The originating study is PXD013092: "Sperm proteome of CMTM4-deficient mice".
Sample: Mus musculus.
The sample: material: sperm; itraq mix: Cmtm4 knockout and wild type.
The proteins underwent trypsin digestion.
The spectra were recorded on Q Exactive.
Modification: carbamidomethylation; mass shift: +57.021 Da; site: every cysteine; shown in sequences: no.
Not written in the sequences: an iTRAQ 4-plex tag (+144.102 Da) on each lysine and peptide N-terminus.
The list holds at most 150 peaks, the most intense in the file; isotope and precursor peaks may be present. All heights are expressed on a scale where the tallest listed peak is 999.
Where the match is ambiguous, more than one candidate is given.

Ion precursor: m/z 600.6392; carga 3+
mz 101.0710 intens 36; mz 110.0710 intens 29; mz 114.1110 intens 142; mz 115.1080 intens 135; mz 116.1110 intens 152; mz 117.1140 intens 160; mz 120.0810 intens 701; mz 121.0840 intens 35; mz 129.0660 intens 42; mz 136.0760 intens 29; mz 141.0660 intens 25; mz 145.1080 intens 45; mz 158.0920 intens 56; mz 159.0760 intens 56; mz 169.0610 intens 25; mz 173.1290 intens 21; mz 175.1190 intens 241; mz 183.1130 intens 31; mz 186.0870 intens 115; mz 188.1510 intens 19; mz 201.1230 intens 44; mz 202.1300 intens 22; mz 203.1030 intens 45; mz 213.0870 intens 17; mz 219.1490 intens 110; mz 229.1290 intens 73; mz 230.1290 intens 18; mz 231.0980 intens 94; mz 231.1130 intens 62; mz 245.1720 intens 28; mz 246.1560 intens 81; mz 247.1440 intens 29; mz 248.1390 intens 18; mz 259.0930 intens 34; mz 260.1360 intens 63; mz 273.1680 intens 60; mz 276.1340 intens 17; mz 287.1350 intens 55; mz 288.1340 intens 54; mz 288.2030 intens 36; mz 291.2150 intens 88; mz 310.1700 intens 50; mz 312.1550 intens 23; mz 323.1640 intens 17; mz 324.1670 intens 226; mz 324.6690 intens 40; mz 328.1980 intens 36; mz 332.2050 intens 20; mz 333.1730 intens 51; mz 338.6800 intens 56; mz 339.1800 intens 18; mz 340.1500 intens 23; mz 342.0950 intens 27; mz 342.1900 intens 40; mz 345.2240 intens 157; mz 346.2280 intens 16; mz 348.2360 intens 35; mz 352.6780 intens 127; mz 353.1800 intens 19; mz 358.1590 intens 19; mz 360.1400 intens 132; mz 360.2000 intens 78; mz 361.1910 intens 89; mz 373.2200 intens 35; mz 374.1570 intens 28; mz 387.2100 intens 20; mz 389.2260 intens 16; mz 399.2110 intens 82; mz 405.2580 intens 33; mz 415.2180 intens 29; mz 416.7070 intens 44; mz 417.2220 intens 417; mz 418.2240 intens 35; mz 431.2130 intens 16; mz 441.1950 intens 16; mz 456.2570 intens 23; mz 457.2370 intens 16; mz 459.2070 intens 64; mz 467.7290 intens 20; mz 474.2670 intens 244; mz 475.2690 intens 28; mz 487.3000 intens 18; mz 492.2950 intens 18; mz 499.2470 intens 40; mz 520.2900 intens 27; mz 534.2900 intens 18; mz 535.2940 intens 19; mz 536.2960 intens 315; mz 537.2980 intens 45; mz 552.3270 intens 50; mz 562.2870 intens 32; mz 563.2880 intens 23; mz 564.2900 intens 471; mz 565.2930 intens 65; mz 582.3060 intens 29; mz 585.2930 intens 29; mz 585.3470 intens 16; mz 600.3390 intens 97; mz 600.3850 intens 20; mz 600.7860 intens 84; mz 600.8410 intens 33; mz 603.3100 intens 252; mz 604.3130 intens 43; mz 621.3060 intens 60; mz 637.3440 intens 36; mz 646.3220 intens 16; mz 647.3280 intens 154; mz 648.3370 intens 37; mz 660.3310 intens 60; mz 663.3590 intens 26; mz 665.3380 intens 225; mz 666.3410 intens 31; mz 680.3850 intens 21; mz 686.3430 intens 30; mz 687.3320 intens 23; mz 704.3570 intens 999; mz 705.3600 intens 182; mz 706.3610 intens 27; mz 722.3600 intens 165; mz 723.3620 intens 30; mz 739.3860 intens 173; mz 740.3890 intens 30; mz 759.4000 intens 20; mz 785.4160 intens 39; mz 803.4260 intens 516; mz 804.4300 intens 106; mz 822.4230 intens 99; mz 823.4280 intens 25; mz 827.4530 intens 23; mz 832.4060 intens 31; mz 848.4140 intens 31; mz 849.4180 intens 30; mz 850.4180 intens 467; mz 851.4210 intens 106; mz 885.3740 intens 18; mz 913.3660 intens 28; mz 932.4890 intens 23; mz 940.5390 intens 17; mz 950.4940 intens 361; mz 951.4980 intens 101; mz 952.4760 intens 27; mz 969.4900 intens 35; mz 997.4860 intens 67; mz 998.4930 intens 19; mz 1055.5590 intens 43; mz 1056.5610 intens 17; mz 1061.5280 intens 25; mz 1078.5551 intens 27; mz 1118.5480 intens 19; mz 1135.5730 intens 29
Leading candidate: GASGFTGQFVTEEVAR
How sure: 0.99
Modified residues: only the fixed ones
Chemical formula: C76[13C]3H122N21[15N]O26
Theoretical neutral mass: 1798.8972 Da
Share of listed intensity explained: 78%
Bonds covered: 15 of 15
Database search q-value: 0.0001
Precursor neutral mass: 1798.896 Da
Residues whose order the peaks leave open: none
Fragment annotation: imm(Q) (101.07); reporter (114.11); reporter (115.11); reporter (116.11); reporter (117.11); imm(F) (120.08); imm(F) isotope (121.08); int AS-H2O (141.07); whole tag (145.11); y1-NH3 (158.09); int AS (159.08); int VT-CO (173.13); y1 (175.12); int VT-H2O (183.11); int GQ (186.09); int VT (201.12); b1 (202.13); int TE-CO (203.10); int TE-H2O (213.09); int FV-CO (219.15); y2-NH3 (229.13); int TE (231.10); a2 (245.17); y2 (246.16); int FV (247.14); int QF-CO (248.14); int EE (259.09); b2 (273.17); int QF (276.13); int TGQ (287.14); y3-NH3 (328.20); a3 (332.21); int EEV-H2O (340.15); b3-H2O (342.19); y3 (345.22); y3 isotope (346.23); int EEV (358.16); int TEE (360.14); b3 (360.20); a4 (389.23); b4-H2O (399.21); b4 (417.22); b4 isotope (418.22); y4-H2O (456.26); y4-NH3 (457.24); int VTEE (459.21); y4 (474.27); y4 isotope (475.27); a5 (536.30); a5 isotope (537.30); b5 (564.29); b5 isotope (565.29); y5 (603.31); y5 isotope (604.31); a6 (637.34); b6-H2O (647.33); b6-H2O isotope (648.34); b6 (665.34); b6 isotope (666.34); y6-H2O (686.34); y6-NH3 (687.33); y6 (704.36); y6 isotope (705.36); y6 2nd isotope (706.36); b7 (722.36); b7 isotope (723.36); y7-H2O (785.42); y7 (803.43); y7 isotope (804.43); a8 (822.42); a8 isotope (823.43); b8-H2O (832.41); b8 (850.42); b8 isotope (851.42); y8-H2O (932.49); y8 (950.49); y8 isotope (951.50); a9 (969.49); b9 (997.49); b9 isotope (998.49); y9-NH3 (1061.53); y9 (1078.56); y10-NH3 (1118.55); y10 (1135.57)